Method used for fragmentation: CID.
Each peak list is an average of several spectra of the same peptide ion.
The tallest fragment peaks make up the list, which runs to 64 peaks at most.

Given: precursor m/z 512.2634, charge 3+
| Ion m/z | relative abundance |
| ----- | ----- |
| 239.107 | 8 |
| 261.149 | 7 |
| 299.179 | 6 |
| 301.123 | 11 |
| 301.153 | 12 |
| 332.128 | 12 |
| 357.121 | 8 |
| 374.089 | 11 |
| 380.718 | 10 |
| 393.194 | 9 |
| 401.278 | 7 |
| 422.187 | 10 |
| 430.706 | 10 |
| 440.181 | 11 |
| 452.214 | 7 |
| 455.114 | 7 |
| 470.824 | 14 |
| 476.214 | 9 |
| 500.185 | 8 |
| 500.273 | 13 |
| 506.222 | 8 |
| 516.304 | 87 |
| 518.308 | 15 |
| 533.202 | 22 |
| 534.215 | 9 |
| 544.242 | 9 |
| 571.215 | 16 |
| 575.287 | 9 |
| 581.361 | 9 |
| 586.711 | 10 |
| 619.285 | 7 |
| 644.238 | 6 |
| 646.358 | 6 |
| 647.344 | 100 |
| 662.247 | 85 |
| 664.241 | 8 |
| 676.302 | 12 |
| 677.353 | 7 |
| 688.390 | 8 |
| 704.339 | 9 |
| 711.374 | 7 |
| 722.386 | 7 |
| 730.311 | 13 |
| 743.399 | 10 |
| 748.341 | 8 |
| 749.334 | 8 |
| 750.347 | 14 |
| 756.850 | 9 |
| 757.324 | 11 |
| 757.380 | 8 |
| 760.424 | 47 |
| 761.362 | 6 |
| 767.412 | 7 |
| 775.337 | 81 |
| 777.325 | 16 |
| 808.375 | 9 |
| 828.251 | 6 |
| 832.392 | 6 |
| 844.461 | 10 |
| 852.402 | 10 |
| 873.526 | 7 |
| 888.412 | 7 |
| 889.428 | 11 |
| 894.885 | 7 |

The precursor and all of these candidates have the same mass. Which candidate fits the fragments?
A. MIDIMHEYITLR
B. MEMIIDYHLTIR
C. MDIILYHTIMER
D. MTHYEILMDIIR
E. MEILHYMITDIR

Candidate D, MTHYEILMDIIR. Looking at matched b and y ions, we get 0 for A, 0 for B, 0 for C, 9 for D and 0 for E.

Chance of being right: 99%
Identified fragments:
- 239.11: int. TH
- 301.12: int. HY
- 380.72: y6 2+
- 401.28: y3
- 516.30: y4
- 533.20: b4
- 534.22: b4 isotope
- 644.24: b5-H2O
- 647.34: y5
- 662.25: b5
- 743.40: y6-NH3
- 757.32: b6-H2O
- 760.42: y6
- 775.34: b6
- 888.41: b7